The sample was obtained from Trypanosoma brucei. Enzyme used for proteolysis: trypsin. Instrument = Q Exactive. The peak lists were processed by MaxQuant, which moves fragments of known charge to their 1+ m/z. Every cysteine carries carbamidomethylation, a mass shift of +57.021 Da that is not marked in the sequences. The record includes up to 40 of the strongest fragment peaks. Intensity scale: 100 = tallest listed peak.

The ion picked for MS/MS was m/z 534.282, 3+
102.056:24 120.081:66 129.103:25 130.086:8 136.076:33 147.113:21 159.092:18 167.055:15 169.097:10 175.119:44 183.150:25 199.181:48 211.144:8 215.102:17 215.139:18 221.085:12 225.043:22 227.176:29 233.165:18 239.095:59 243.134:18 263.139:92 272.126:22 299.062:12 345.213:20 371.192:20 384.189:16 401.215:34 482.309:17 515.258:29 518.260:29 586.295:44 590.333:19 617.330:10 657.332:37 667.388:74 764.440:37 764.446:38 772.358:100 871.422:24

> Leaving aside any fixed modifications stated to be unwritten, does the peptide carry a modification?
No.

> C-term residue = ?
The residue is arginine (R).

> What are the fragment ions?
y1 = 175.119 | y3 = 401.215 | y4 = 515.258 | y5 = 586.295 | y6 = 657.332 | y7 = 772.358 | y8 = 871.422 | b2 = 215.102 | b3 = 272.126 | b4 = 371.192 | b6 = 617.330 | y3-NH3 = 384.189 | Imm-E = 102.056 | Imm-F = 120.081

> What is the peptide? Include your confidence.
{"VDGVVFIVDAANPER": "secure"}

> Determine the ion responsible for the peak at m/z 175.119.
For m/z 175.119, the assignment is y1: the last residue (R), charge 1+.

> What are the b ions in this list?
b2, b3, b4 and b6.